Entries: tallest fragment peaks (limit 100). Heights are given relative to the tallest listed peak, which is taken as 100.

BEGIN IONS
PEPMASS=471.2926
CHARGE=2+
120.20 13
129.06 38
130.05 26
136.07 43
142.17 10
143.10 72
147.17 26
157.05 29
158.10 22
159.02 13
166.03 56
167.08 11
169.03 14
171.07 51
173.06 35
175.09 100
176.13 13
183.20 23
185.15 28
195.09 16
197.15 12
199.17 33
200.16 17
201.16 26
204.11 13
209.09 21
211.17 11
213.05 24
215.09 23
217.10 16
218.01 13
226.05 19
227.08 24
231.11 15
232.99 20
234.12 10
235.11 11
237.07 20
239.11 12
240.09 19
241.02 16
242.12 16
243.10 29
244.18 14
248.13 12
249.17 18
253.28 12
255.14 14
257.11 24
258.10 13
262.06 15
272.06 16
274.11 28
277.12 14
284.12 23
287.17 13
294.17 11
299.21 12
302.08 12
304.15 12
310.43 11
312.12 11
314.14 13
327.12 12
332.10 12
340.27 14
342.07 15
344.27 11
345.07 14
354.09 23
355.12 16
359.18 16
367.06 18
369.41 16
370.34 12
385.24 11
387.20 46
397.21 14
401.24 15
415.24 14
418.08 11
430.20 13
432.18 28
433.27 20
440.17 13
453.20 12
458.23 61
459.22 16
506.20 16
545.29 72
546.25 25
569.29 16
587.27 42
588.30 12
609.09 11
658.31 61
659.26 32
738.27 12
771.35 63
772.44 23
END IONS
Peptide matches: {"AVLLLQER": "85%", "other": "15%"}
Mods: none | Calculated monoisotopic mass: 940.5706 Da | Mass error: +0.1 ppm | Matched intensity: 28% | Bond coverage: 6 of 7 | Order not fixed by the main ion series: A1-V2
Fragment annotation:
| m/z | ion |
|---|---|
| 143.10 | a2 |
| 157.05 | y1-H2O |
| 171.07 | b2 |
| 175.09 | y1 |
| 284.12 | b3 |
| 304.15 | y2 |
| 397.21 | b4 |
| 432.18 | y3 |
| 545.29 | y4 |
| 546.25 | y4 13C |
| 658.31 | y5 |
| 659.26 | y5 13C |
| 771.35 | y6 |
| 772.44 | y6 13C |

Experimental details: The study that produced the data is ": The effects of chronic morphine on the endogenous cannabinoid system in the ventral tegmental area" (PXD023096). The sample was prepared from Rattus norvegicus. Sample conditions: strain: Sprague Dawley; material: ventral tegmental area tissue; extract: RIPA lysate, SDS-PAGE in-gel trypsin digest. Measurements were performed with Orbitrap Fusion Lumos as the instrument. Fragment tolerance: 0.5 m/z.